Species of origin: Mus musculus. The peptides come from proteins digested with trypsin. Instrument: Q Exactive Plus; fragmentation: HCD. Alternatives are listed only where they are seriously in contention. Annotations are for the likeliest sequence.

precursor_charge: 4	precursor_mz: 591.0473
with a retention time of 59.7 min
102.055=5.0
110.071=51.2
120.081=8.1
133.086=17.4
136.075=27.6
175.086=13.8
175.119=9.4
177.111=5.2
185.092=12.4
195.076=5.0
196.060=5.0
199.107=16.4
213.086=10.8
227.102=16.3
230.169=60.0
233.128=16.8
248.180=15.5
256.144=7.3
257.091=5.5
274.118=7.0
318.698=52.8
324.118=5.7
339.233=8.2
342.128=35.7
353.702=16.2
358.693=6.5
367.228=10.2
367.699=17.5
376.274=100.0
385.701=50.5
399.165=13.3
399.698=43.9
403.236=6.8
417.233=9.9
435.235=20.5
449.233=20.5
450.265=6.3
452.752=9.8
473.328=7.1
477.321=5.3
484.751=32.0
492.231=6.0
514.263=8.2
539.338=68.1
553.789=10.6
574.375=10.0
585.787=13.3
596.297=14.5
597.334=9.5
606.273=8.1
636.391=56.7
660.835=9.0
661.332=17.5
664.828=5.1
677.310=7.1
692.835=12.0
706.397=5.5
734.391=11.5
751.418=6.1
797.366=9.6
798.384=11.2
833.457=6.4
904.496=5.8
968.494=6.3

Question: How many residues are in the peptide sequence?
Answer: Peptide length = 15 residues.

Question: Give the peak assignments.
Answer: 376.274 = y1 +K(tmt), 539.338 = y2 +Y, 636.391 = y3 +P, 318.698 = y3^2+, 751.418 = y4 +D, 367.228 = b1 +(tmt)-H, 514.263 = b2 +M(ox), 661.332 = b3 +F, 798.384 = b4 +H, 399.698 = b4^2+, 449.233 = b5^2+ +V, 968.494 = b6 +A, 484.751 = b6^2+, 585.787 = b7^2+ +W(ox), 692.835 = b9^2+ +VD, 734.391 = y4-NH3, 367.699 = y4-NH3^2+, 450.265 = b2-CH4SO, 597.334 = b3-CH4SO, 833.457 = b5-CH4SO, 904.496 = b6-CH4SO, 339.233 = a1, 185.092 = internal-DP-CO, 199.107 = internal-PE-CO, 213.086 = internal-DP, 227.102 = internal-PE, 274.118 = internal-AW(ox), 324.118 = internal-DPE-H2O, 342.128 = internal-DPE, 102.055 = imm. E, 110.071 = imm. H, 120.081 = imm. F, 136.075 = imm. Y, 230.169 = whole tag

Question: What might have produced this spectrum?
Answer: (tmt)-HM(ox)FHVAW(ox)VDPEDPYK(tmt)
Assignment confidence: 0.90

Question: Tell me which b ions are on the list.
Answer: b1, b2, b3, b4, b5, b6, b7 and b9.

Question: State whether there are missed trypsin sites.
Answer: None were missed.